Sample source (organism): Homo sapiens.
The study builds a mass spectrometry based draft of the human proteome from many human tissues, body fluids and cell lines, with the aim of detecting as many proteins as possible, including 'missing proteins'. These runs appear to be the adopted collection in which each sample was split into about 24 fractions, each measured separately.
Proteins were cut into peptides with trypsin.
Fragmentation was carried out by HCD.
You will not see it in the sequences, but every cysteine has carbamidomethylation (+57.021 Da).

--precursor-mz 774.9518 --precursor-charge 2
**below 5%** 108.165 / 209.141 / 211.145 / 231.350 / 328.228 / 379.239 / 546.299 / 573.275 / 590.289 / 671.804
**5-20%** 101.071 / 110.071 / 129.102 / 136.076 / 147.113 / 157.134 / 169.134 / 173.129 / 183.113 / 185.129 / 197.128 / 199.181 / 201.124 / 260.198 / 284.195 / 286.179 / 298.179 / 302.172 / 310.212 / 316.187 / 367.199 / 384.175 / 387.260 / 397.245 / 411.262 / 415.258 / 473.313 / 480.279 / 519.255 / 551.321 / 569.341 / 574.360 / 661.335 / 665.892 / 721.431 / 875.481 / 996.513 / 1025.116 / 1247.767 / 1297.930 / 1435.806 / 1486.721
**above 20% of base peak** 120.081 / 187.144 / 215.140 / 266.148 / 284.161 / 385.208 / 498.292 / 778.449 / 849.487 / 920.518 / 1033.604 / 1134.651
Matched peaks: immonium F = 120.081 | y(1)-H2O = 129.102 | y(1) = 147.113 | int. LA-CO = 157.134 | a(2) = 173.129 | b(2)-H2O = 183.113 | int. LA = 185.129 | int. TI-CO = 187.144 | int. TI-H2O = 197.128 | b(2) = 201.124 | int. TI = 215.140 | y(2) = 260.198 | b(3)-H2O = 284.161 | int. TLA = 286.179 | int. TIT-H2O = 298.179 | b(3) = 302.172 | int. TIT = 316.187 | a(4) = 387.260 | b(4)-H2O = 397.245 | b(4) = 415.258 | y(4) = 473.313 | b(5)-H2O = 498.292 | y(5) = 574.360 | y(13)-H2O^2 = 665.892 | y(6) = 721.431 | y(7) = 778.449 | y(8) = 849.487 | y(9) = 920.518 | y(10) = 1033.604 | y(11) = 1134.651 | y(14) = 1435.806
Hits:
1. LSTITLAAGFTNVLK - very high
Mods: none; Chemical formula: C71H121N17O21; Mass error: -2.1 ppm; Matched intensity: 74%; Protein match: Astrotactin-2 (ASTN2, O75129); Order not shown by the fragments: N12-V13